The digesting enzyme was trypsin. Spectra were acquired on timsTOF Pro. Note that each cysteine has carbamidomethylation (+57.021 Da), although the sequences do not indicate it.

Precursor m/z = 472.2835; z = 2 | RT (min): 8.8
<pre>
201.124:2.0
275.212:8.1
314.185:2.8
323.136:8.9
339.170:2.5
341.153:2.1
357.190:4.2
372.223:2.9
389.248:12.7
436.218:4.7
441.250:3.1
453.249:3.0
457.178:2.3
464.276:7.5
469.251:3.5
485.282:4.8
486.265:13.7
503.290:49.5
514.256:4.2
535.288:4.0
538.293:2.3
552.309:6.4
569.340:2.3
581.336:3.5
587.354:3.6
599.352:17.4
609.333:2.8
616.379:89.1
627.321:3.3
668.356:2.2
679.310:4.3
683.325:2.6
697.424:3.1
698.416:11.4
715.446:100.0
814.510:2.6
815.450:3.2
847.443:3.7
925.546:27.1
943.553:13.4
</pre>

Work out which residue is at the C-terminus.
Lysine, i.e. K.

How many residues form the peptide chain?
8 residues.

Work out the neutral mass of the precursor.
Mass (neutral) 942.552 Da, computed as (m/z − 1.00728) × 2.

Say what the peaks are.
275.212 = y2, 389.248 = y3, 503.290 = y4, 616.379 = y5, 715.446 = y6, 814.510 = y7, 372.223 = y3-NH3, 485.282 = y4-H2O, 486.265 = y4-NH3, 599.352 = y5-NH3, 698.416 = y6-NH3, 538.293 = b5-NH3, 201.124 = a2, 943.553 = parent, 357.190 = int. NNK

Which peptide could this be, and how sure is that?
EVVINNKK (99%)

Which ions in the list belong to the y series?
y2, y3, y4, y5, y6 and y7.

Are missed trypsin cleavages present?
It contains 1, located after K7.

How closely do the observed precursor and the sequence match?
The m/z should be 472.2822 in theory, so the error is +2.8 ppm.

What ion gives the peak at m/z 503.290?
Peak at m/z 503.290, assigned y4: the last 4 residues (NNKK), charge 1+.